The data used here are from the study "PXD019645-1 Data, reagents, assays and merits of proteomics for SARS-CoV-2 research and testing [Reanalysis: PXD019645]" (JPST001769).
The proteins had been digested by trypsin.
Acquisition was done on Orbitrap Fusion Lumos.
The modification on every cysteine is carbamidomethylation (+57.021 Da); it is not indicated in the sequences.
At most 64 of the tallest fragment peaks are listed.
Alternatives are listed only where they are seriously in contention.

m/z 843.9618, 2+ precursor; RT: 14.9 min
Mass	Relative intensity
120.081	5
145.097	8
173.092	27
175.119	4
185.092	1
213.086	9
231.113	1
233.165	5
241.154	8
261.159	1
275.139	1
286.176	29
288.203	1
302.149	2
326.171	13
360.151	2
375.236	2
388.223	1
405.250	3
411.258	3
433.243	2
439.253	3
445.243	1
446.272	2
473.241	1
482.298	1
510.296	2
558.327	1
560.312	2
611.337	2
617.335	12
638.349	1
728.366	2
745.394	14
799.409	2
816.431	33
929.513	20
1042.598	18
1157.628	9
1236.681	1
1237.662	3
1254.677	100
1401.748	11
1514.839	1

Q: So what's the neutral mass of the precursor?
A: Computed: 1685.909 Da. Method: (m/z − 1.00728) × 2.

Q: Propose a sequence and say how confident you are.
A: TALFPDLLAQGNASLR [high]

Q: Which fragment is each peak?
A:
ion	m/z
immonium F	120.081
a2	145.097
b2	173.092
y1	175.119
int PD-CO	185.092
int PD	213.086
int LF-CO	233.165
int LF	261.159
b3	286.176
y2	288.203
int PDL	326.171
y3	375.236
a4	405.250
b4	433.243
int PDLL	439.253
y4	446.272
int LFPD	473.241
y5	560.312
y6	617.335
int PDLLAQ	638.349
y7-NH3	728.366
y7	745.394
y8-NH3	799.409
y8	816.431
y9	929.513
y10	1042.598
y11	1157.628
y12-NH3	1237.662
y12	1254.677
y13	1401.748
y14	1514.839

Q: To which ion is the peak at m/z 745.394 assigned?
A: The annotation at m/z 745.394 is y7, which stands for the last 7 residues (QGNASLR), charge 1+.

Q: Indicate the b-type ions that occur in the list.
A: b2, b3 and b4.